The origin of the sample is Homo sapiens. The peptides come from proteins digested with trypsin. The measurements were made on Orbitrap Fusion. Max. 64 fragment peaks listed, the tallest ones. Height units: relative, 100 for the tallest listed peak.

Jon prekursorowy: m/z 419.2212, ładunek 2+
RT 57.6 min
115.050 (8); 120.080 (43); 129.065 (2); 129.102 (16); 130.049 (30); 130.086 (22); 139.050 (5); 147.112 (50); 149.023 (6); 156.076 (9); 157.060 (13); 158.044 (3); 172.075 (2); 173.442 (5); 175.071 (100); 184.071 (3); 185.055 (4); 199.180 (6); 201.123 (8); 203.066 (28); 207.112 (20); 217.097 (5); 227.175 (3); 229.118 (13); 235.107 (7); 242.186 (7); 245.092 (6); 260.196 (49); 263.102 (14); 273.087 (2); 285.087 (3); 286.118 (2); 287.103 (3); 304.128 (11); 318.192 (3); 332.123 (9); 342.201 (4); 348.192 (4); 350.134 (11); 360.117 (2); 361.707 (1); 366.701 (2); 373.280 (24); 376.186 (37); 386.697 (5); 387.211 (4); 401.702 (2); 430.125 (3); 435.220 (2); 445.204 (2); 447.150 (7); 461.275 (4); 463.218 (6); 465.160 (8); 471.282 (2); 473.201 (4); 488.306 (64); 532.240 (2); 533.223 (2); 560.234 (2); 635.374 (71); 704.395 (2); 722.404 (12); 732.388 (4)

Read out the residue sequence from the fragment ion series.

Precursor: m/z 419.2212; charge: 2+; neutral mass: 836.428 Da.

Starting from water plus a proton (19.018), the y series reads from the C-terminus:
y1 147.112: +128.094 = K
y2 260.196: +113.084 = L/I
y3 373.280: +113.084 = L/I
y4 488.306: +115.026 = D
y5 635.374: +147.068 = F
y6 722.404: +87.030 = S
From: last y ion; to: whole peptide (MH+); difference: 115.03 = D

Take a proton (1.007) as the start and read the b series from the N-terminus:
b2 203.066: +202.059 = a gap that fits A + M, or D + S (order open)
b3 350.134: +147.068 = F
b4 465.160: +115.026 = D
How far from the last b ion to MH+ minus water? 354.26 = a gap (residues unknown)

DSFDIIK, calculated mass 836.428 Da, is the peptide that was matched. The steps do not tell L from I, so the letters chosen there are not shown by the ladders.

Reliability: 0.99
Identified fragments:
  120.080 Imm-F
  129.102 y(1)-H2O+
  130.086 y(1)-NH3+
  147.112 y(1)+
  175.071 a(2)+
  185.055 b(2)-H2O+
  199.180 internal II-CO
  201.123 internal DI-CO
  203.066 b(2)+
  207.112 internal SF-CO
  217.097 internal SF-H2O
  227.175 internal II
  229.118 internal DI
  235.107 internal SF
  242.186 y(2)-H2O+
  260.196 y(2)+
  263.102 internal FD
  318.192 y(5)++
  332.123 b(3)-H2O+
  342.201 internal DII
  350.134 b(3)+
  361.707 y(6)++
  373.280 y(3)+
  376.186 internal FDI
  447.150 b(4)-H2O+
  463.218 internal SFDI
  465.160 b(4)+
  471.282 y(4)-NH3+
  488.306 y(4)+
  560.234 b(5)-H2O+
  635.374 y(5)+
  704.395 y(6)-H2O+
  722.404 y(6)+